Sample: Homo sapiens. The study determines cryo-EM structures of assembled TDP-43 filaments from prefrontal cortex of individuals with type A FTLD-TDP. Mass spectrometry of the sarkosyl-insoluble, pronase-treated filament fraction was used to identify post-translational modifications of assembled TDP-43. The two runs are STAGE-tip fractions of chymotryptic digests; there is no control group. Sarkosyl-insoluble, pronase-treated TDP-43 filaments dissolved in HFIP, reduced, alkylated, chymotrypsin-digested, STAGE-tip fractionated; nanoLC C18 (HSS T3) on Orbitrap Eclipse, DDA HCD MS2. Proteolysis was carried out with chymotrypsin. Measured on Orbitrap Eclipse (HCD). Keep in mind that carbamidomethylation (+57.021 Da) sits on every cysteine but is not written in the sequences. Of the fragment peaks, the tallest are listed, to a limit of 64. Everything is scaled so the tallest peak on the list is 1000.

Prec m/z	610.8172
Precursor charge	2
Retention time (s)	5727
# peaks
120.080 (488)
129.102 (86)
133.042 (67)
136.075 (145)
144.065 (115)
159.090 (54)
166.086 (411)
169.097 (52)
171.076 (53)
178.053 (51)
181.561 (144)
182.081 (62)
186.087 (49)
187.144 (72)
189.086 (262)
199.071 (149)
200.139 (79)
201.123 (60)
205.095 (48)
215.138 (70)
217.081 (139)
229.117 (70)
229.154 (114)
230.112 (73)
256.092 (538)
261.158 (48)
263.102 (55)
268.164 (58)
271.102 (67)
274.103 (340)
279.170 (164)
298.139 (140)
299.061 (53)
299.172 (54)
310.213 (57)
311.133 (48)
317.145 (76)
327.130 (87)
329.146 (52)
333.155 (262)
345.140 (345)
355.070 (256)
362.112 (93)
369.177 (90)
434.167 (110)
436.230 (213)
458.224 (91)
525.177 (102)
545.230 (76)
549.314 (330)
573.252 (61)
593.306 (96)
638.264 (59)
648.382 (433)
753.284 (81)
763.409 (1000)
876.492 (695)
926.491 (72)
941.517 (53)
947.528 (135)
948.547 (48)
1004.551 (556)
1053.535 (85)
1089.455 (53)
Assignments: y1 166.086, y3 436.230, y4 549.314, y5 648.382, y6 763.409, y7 876.492, y8 947.528, y9 1004.551, b2 217.081, b3 274.103, b4 345.140, b5 458.224, b6 573.252, y2-NH3 263.102, b2-H2O 199.071, b3-H2O 256.092, b4-H2O 327.130, a2 189.086, a4 317.145, int(LD-CO) 201.123, int(LD) 229.117, int(TGA) 230.112, immonium F 120.080
Interpretation: DTGALDVIRNF
Assignment confidence: firm, 99%
Modified residues: none
Monoisotopic mass: 1219.6197 Da
Error: +0.1 ppm
Explained intensity: 65%
From protein: RNA-binding protein RO60 (RO60, P10155)
Position in protein: 523-533
Measured neutral mass: 1219.620 Da
Order taken from the database: D1-T2, R9-N10
Probably mixed in: NSCYLDSTLF [z=2] - y2 279.170, b3 362.112, b4 525.177, b5 638.264, b6 753.284